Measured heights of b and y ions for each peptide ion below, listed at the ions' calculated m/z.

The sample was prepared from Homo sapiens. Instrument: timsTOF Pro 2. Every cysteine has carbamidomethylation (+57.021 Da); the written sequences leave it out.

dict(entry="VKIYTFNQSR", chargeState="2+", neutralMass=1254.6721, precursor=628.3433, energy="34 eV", mz=np.array([752.369, 651.321, 341.255, 262.151, 915.432, 228.171, 1028.516, 504.252]), h=np.array([1000, 818, 758, 707, 636, 586, 576, 354]), assignment=["y6", "y5", "b3", "y2", "y7", "b2", "y8", "y4"])

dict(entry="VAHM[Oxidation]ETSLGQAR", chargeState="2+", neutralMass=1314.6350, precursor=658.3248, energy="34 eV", mz=np.array([584.250, 544.320, 631.352, 1008.478, 772.329, 732.400, 308.172, 1070.494]), h=np.array([1000, 955, 742, 667, 545, 379, 182, 151]), assignment=["b5", "y5", "y6", "y9", "b7", "y7", "b3", "b10"])

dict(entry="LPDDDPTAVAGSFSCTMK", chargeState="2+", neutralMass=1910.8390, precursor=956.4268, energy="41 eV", mz=np.array([556.225, 995.468, 379.201, 1087.491, 1356.629, 539.232, 924.431, 1158.528, 773.332, 441.198, 988.423, 754.325, 825.362, 1286.590, 626.264, 653.278, 917.386, 1259.576]), h=np.array([1000, 525, 414, 260, 249, 238, 221, 182, 144, 133, 127, 116, 116, 110, 66, 55, 55, 55]), assignment=["b5", "b10", "y3", "y10", "y13", "y4", "b9", "y11", "y6", "b4", "y9", "b7", "b8", "b13", "y5", "b6", "y8", "y12"])

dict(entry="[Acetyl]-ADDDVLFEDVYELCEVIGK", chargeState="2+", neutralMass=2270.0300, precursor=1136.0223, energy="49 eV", mz=np.array([705.360, 1110.550, 1161.495, 344.109, 1453.688, 558.204, 947.487, 317.218, 459.136, 1324.645, 1600.756, 671.288]), h=np.array([1000, 1000, 895, 825, 719, 614, 562, 491, 456, 421, 421, 386]), assignment=["y6", "y9", "b10", "b3", "y12", "b5", "y8", "y3", "b4", "y11", "y13", "b6"])

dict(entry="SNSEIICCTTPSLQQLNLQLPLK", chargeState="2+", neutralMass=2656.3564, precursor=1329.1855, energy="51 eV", mz=np.array([357.250, 1491.889, 644.325, 598.392, 964.386, 418.157, 470.334, 804.356, 531.241, 1307.805, 711.476, 1166.482, 1194.720, 825.519, 1463.651]), h=np.array([1000, 773, 580, 471, 462, 420, 420, 420, 210, 210, 177, 177, 177, 101, 92]), assignment=["y3", "y13", "b6", "y5", "b8", "b4", "y4", "b7", "b5", "y11", "y6", "b10", "y10", "y7", "b13"])

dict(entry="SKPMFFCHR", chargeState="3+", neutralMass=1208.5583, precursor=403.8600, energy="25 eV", mz=np.array([312.178, 766.345, 472.209, 897.386, 383.676, 444.228, 898.395, 497.723, 619.277]), h=np.array([1000, 741, 541, 506, 353, 282, 282, 271, 141]), assignment=["y2", "y5", "y3", "y6", "y5++", "b4", "b7", "y7++", "y4"])

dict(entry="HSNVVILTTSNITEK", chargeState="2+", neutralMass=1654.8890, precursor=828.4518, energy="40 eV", mz=np.array([377.203, 537.278, 650.362, 1218.694, 1119.626, 1006.542, 893.457, 604.330, 438.210, 225.098, 792.410, 339.141, 864.494, 691.362, 490.287, 276.155, 763.446, 965.541, 1166.616, 1509.791, 1279.700, 1317.762, 1431.805, 1518.837]), h=np.array([1000, 971, 838, 829, 714, 676, 600, 533, 486, 476, 448, 428, 390, 343, 305, 286, 238, 114, 114, 105, 95, 95, 95, 95]), assignment=["y3", "b5", "b6", "y11", "y10", "y9", "y8", "y5", "b4", "b2", "y7", "b3", "b8", "y6", "y4", "y2", "b7", "b9", "b11", "b14", "b12", "y12", "y13", "y14"])

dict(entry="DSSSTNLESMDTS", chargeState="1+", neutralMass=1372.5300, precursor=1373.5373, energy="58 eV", mz=np.array([669.240, 1268.495, 705.305, 782.324, 921.380, 1167.447, 592.221, 1084.446, 834.348, 540.197, 896.367, 1052.420]), h=np.array([1000, 816, 803, 710, 605, 579, 540, 474, 316, 276, 171, 145]), assignment=["y6", "b12", "b7", "y7", "b9", "b11", "b6", "y10", "b8", "y5", "y8", "b10"])

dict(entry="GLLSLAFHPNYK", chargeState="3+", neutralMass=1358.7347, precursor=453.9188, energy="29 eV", mz=np.array([521.272, 310.176, 989.520, 424.219, 329.669, 658.331, 438.722, 876.436, 805.399, 1076.552]), h=np.array([1000, 570, 492, 477, 461, 391, 328, 203, 78, 78]), assignment=["y4", "y2", "y8", "y3", "y5++", "y5", "y7++", "y7", "y6", "y9"])

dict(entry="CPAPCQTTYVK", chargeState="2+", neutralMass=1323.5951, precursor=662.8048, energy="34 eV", mz=np.array([996.482, 329.128, 1067.519, 258.091, 409.245, 899.429, 1079.428, 1178.497, 426.181, 1164.572, 739.398, 510.292, 611.340]), h=np.array([1000, 917, 744, 455, 438, 322, 273, 264, 207, 182, 99, 91, 91]), assignment=["y8", "b3", "y9", "b2", "y3", "y7", "b9", "b10", "b4", "y10", "y6", "y4", "y5"])

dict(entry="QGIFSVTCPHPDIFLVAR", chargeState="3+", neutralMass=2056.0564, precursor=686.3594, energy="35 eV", mz=np.array([299.171, 582.830, 930.541, 465.774, 856.927, 662.845, 534.303, 879.953, 533.272, 1164.652, 806.419, 718.461, 762.903, 965.006, 1067.600, 458.309, 1425.731, 1324.683, 833.488, 713.369, 605.377, 246.156]), h=np.array([1000, 952, 810, 707, 675, 659, 587, 524, 516, 397, 373, 349, 349, 286, 278, 206, 206, 198, 182, 175, 119, 87]), assignment=["b3", "y10++", "y8", "y8++", "b15++", "y11++", "y9++", "y15++", "b5", "y10", "y14++", "y6", "y13++", "y17++", "y9", "y4", "y12", "y11", "y7", "y12++", "y5", "y2"])